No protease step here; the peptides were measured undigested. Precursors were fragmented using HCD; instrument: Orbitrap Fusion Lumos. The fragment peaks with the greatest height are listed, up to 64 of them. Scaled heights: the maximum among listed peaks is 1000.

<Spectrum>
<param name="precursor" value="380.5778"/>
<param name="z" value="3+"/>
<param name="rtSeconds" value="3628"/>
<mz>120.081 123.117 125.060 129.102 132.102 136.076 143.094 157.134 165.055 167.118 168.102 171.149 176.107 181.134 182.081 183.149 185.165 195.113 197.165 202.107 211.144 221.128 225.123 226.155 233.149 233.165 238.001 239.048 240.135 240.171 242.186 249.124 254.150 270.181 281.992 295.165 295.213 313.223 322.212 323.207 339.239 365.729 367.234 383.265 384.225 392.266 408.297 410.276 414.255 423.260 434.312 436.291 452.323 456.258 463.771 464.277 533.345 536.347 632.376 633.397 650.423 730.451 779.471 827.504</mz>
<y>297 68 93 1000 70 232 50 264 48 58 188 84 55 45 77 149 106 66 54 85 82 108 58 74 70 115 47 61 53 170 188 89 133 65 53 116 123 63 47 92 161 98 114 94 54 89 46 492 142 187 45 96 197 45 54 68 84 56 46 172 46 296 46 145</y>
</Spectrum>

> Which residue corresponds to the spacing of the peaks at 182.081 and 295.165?
Difference 113.084, in line with leucine or isoleucine (L/I) (residue mass 113.084).

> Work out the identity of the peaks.
182.081: y1 +Y | 295.165: y2 +L | 423.260: y3 +K | 536.347: y4 +I | 633.397: y5 +P | 730.451: y6 +P | 365.729: y6^2+ | 827.504: y7 +P | 414.255: y7^2+ | 313.223: b3 +ALK | 410.276: b4 +P | 167.118: b2-H2O | 295.213: b3-H2O | 392.266: b4-H2O | 157.134: a2 | 323.207: int(KPP) | 339.239: int(LKP) | 436.291: int(LKPP) | 452.323: int(PIKL) | 533.345: int(PPPIK) | 136.076: imm(Y)

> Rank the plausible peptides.
1. ALKPPPIKLY | 99%

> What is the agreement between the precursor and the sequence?
The error is +0.1 ppm relative to the theoretical m/z of 380.5777.